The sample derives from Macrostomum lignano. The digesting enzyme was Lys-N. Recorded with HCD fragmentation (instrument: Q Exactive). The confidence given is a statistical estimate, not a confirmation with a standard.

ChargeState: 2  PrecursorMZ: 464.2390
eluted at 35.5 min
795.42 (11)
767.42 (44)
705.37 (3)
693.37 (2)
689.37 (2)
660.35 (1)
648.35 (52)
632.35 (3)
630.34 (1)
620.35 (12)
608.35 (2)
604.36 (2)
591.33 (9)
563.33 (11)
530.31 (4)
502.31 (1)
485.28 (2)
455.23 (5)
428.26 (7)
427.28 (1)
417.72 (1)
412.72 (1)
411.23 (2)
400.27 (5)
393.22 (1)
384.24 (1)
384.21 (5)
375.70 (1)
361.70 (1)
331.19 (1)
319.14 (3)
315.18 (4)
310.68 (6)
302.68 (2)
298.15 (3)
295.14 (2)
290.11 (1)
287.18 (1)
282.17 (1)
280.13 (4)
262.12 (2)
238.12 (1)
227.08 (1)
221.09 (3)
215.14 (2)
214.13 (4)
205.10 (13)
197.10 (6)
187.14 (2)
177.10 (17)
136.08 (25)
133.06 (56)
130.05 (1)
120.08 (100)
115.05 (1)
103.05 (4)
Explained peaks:
* 133.06 = y2
* 280.13 = y3
* 214.13 = b2
* 315.18 = b3
* 428.26 = b4
* 591.33 = b5
* 648.35 = b6
* 795.42 = b7
* 115.05 = y2-H2O
* 262.12 = y3-H2O
* 319.14 = y4-H2O
* 197.10 = b2-NH3
* 298.15 = b3-NH3
* 411.23 = b4-NH3
* 630.34 = b6-H2O
* 417.72 = b8-H2O++
* 287.18 = a3
* 400.27 = a4
* 563.33 = a5
* 620.35 = a6
* 767.42 = a7
* 455.23 = p-H2O++
* 177.10 = internal GF-CO
* 187.14 = internal TL-CO
* 205.10 = internal GF
* 215.14 = internal TL
* 221.09 = internal YG
* 120.08 = F immonium
* 136.08 = Y immonium
Assignment: GRTLYGFGG (prob. 0.99)
Modified residues: none
Formula: C42H62N12O12
Mass error: +2.6 ppm
Share of listed intensity explained: 88%
Backbone bonds with an ion: 6 of 8
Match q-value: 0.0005
Precursor neutral mass: 926.463 Da
Peptide ends: one end was not made by the enzyme
Residues the ladder does not order: G1-R2